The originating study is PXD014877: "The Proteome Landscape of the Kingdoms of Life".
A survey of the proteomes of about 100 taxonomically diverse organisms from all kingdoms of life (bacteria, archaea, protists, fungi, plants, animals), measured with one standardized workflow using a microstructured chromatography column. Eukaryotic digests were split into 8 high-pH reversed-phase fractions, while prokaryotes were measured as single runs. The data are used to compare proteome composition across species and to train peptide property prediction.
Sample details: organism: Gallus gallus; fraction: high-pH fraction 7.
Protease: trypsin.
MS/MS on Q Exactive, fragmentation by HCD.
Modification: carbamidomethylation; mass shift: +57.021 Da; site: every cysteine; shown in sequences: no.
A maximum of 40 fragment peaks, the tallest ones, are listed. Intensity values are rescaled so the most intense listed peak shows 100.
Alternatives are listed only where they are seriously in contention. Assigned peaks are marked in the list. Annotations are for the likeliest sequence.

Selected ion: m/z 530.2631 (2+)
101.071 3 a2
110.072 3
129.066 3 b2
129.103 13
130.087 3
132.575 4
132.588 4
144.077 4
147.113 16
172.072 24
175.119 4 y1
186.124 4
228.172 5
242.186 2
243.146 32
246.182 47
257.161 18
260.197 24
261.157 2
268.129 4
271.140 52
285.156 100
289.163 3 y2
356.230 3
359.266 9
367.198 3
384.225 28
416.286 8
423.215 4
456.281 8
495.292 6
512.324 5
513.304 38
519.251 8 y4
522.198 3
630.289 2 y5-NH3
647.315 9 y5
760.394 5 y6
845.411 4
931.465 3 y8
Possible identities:
1. GAGNLQTENR (strong, 90%)
Modified residues: none
Chemical formula: C41H70N16O17
Calculated monoisotopic mass: 1058.5105 Da
Precursor error: +1.1 ppm
Explained intensity: 8%
Backbone bonds with an ion: 6 of 9
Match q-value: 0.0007
From protein: OTU domain-containing protein 4 (OTUD4, A0A8V0XSK6)
Location: 999-1008
Species: Gallus gallus
Measured neutral mass: 1058.512 Da